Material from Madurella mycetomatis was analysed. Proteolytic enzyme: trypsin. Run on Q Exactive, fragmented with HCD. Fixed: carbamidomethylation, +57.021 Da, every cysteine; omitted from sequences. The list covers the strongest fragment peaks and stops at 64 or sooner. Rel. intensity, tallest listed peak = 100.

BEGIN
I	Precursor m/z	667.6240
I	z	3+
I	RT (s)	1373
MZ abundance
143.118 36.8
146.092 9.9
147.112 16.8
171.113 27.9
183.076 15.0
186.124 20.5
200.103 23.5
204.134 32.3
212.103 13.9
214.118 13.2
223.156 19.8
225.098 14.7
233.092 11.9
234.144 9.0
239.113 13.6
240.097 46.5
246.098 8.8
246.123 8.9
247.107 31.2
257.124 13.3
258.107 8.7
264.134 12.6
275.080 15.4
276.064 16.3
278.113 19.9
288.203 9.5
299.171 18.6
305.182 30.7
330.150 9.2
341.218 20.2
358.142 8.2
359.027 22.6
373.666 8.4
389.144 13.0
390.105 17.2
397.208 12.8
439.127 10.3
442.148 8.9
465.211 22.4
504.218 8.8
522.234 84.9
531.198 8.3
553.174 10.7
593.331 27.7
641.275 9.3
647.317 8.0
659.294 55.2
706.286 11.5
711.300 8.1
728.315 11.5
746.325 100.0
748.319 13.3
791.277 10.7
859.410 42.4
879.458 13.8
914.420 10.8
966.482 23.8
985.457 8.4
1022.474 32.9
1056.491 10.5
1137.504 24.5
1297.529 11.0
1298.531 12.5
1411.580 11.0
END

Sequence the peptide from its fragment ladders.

The 3+ precursor ion, m/z 667.6240, has neutral mass 1999.850 Da.

y series read C-terminus first; origin at water plus a proton (19.018):
y1 147.112: +128.094 = K
y2 204.134: +57.022 = G
y3 305.182: +101.048 = T
y4 465.211: +160.029 = C(+57.02)
y5 522.234: +57.023 = G
y6 659.294: +137.060 = H
y7 746.325: +87.031 = S
y8 859.410: +113.085 = L/I
y9 1022.474: +163.064 = Y
y10 1137.504: +115.030 = D
y11 1297.529: +160.025 = C(+57.02)
y12 1411.580: +114.051 = N
Going from the last y ion to the whole peptide (MH+): 589.28 = a gap, not read here

The b ladder begins at 1.007 (a proton) and is read from the N-terminus:
b2 171.113: +170.106 = a gap (could be A + V, or G + L/I, in either order)
b3 299.171: +128.058 = Q

Joining the ladders at b 299.171 and y 1411.580: 291.11 = a gap (could be Q + Y, in either order)

From these steps alone: <170.106>Q<291.11>NCDYLSHGCTGK. Any L could be I.

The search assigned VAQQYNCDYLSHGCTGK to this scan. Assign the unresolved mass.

VA accounts for the 170.106 gap (calc. 170.106).
QY accounts for the 291.11 gap (calc. 291.122).
Whole peptide: calculated 1999.852 Da, measured 1999.850.

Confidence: 0.99
Fragment assignments: a(2) = 143.118, y(1) = 147.112, b(2) = 171.113, y(2)-H2O = 186.124, AQ internal = 200.103, y(2) = 204.134, SH internal = 225.098, QQ internal = 257.124, NC internal = 275.080, CD internal = 276.064, YN internal = 278.113, b(3) = 299.171, y(3) = 305.182, y(6)++ = 330.150, y(7)++ = 373.666, NCD internal = 390.105, CDY internal = 439.127, SHGC internal = 442.148, y(4) = 465.211, y(5)-H2O = 504.218, y(5) = 522.234, YNCD internal = 553.174, y(6) = 659.294, y(12)++ = 706.286, y(7)-H2O = 728.315, y(7) = 746.325, y(8) = 859.410, y(9) = 1022.474, y(10) = 1137.504, y(11) = 1297.529, y(11) isotope = 1298.531, y(12) = 1411.580